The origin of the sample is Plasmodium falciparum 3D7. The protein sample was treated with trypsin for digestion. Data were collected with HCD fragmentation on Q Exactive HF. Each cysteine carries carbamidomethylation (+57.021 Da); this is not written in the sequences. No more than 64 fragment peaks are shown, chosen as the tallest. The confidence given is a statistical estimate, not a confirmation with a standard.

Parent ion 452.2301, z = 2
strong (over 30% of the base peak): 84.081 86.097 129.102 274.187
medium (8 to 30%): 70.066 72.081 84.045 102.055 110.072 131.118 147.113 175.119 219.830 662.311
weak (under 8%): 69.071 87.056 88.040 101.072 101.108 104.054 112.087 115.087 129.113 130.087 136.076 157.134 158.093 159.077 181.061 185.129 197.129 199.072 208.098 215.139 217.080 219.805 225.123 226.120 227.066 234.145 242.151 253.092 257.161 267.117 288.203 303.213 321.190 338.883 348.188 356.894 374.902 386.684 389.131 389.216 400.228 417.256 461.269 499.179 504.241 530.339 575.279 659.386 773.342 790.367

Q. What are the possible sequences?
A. IQSADDVR (confidence 99%)

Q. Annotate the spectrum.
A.
72.081: imm(V)
84.045: imm(Q-NH3)
86.097: imm(L/I)
88.040: imm(D)
101.072: imm(Q)
112.087: imm(R-NH3)
129.113: imm(R)
158.093: y1-NH3
159.077: internal-SA
175.119: y1
225.123: b2-NH3
242.151: b2
257.161: y2-NH3
274.187: y2
386.684: y7-H2O^2
389.131: internal-SADD
389.216: y3
504.241: y4
575.279: y5
662.311: y6
773.342: y7-NH3
790.367: y7

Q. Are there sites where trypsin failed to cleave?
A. Count: 0.

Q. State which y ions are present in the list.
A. y1, y2, y3, y4, y5, y6 and y7.

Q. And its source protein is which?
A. Pyruvate kinase (PF3D7_0626800, C6KTA4), residues 230 to 237.

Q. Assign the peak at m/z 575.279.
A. m/z 575.279 is due to y5, that is, the last 5 residues (ADDVR), charge 1+.